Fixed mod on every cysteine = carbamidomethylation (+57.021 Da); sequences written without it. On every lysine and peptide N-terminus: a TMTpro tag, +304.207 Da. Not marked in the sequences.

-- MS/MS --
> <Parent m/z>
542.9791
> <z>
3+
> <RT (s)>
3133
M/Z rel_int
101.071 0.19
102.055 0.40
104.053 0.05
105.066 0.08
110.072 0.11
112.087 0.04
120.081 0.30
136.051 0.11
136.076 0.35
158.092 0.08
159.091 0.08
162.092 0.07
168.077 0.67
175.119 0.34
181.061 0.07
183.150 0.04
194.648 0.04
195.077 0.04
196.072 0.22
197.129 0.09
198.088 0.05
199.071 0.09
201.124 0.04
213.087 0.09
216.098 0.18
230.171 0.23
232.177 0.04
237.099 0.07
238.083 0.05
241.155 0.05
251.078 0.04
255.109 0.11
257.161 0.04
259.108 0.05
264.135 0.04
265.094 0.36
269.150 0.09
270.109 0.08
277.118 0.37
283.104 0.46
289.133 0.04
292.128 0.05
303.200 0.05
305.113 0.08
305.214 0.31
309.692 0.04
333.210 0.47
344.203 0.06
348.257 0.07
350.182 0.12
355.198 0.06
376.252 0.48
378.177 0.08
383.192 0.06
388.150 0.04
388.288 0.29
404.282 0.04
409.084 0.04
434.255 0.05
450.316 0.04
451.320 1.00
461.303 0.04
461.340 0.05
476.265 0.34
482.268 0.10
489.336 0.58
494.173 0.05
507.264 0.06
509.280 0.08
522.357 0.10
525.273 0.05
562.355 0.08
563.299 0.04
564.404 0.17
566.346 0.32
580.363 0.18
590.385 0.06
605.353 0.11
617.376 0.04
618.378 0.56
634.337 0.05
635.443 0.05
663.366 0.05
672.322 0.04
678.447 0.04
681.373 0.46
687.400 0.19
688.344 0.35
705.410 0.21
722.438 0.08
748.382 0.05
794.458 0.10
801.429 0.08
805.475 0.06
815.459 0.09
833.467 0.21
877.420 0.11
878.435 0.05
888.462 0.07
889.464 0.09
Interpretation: ALESQIDDK, probability 99%
Formula: C58[13C]14H121N13[15N]4O24
Calculated mass: 1625.9121 Da
Matched intensity: 36%
Bonds covered: 8 of 8
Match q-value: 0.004
Order not fixed by the main ion series: none
Annotated peaks:
imm Q: 101.07
imm E: 102.06
whole tag: 305.21
a(1): 348.26
b(1): 376.25
y(1): 451.32
a(2): 461.34
b(2): 489.34
y(2): 566.35
a(3): 590.39
b(3): 618.38
y(3)-H2O: 663.37
y(3): 681.37
b(4)-H2O: 687.40
b(4): 705.41
y(4): 794.46
a(5): 805.48
b(5)-H2O: 815.46
b(5): 833.47

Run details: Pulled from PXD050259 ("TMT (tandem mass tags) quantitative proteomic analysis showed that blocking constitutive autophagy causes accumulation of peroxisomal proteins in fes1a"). Sample species: Arabidopsis thaliana. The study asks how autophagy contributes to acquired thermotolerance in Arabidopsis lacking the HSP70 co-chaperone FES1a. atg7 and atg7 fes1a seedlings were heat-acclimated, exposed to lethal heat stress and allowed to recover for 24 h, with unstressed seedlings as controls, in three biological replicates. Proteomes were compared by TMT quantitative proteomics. Conditions of this sample: material: seedlings; medium: MS solid medium. The proteins were cleaved with trypsin. The peptide ions were fragmented by HCD; the mass spectrometer was Q Exactive HF.